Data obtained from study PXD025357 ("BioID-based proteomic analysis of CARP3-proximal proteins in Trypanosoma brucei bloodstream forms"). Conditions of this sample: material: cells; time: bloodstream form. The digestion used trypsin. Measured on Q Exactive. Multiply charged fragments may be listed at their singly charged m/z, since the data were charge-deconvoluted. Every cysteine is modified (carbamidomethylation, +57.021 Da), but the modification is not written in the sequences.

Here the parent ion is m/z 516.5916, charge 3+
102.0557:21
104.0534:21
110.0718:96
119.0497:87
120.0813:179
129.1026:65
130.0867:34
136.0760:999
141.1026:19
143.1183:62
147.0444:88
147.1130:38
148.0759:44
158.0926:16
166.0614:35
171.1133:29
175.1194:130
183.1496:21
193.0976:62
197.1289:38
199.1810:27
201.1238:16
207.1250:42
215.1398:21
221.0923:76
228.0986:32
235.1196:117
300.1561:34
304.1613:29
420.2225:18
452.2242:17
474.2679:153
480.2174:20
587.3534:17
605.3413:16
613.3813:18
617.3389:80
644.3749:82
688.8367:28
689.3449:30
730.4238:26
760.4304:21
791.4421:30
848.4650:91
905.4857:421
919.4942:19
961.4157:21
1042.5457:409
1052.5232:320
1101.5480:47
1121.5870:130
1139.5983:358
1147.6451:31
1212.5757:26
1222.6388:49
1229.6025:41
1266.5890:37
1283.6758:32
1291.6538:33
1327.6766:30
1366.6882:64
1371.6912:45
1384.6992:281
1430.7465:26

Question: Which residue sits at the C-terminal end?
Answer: R (arginine).

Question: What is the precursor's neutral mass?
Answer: M = (m/z − 1.00728) × 3 = 1546.753 Da.

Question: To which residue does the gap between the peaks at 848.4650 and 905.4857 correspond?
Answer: That is a gap of 57.0207, so it matches glycine (G) (residue mass 57.0215).

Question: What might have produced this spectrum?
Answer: YGSTPHGGFGLGLER, probability 0.99

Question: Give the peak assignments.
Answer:
136.0760	imm(Y)
905.4857	y(9)
1042.5457	y(10)
1139.5983	y(11)
1384.6992	y(14)
120.0813	imm(F)
474.2679	y(4)
175.1194	y(1)
1121.5870	y(11)-H2O
235.1196	internal-PH
110.0718	imm(H)
848.4650	y(8)
644.3749	y(6)
221.0923	b(2)
1366.6882	y(14)-H2O
193.0976	a(2)
143.1183	internal-GL-CO
1222.6388	y(12)-H2O
207.1250	internal-PH-CO
300.1561	internal-GLE
1327.6766	y(13)
791.4421	y(7)
304.1613	y(2)
171.1133	internal-GL
102.0557	imm(E)
961.4157	b(10)
587.3534	y(5)
158.0926	y(1)-NH3

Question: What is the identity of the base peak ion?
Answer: The signal at m/z 136.0760 is annotated imm(Y): the immonium ion of tyrosine.

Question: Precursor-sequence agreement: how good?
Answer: The calculated m/z equals 516.5916; accordingly, the error equals +0.1 ppm.